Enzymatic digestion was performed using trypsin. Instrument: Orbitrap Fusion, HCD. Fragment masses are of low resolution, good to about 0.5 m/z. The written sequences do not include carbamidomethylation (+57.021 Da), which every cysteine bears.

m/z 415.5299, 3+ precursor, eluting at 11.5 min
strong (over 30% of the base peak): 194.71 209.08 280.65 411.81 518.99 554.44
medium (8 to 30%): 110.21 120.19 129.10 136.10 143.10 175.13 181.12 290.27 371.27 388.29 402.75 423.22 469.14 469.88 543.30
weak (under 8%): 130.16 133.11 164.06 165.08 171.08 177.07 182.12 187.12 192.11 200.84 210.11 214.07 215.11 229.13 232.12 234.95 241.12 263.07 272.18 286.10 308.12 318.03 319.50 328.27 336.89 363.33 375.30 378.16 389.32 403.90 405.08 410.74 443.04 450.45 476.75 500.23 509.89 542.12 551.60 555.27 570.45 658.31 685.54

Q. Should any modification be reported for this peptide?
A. None.

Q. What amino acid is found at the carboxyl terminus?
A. R (arginine).

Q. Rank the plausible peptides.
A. HAVDFDGDGRR
Certainty: 0.99
Lower-ranked matches: nothing close

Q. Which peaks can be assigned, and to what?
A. 110.21 immonium H; 120.19 immonium F; 175.13 y1; 181.12 a2; 194.71 y3++; 209.08 b2; 280.65 y5++; 290.27 b3-H2O; 308.12 b3; 371.27 y3-NH3; 388.29 y3; 402.75 y7-H2O++; 411.81 y7++; 423.22 b4; 469.14 y8++; 518.99 y9++; 543.30 y5-NH3; 554.44 y10++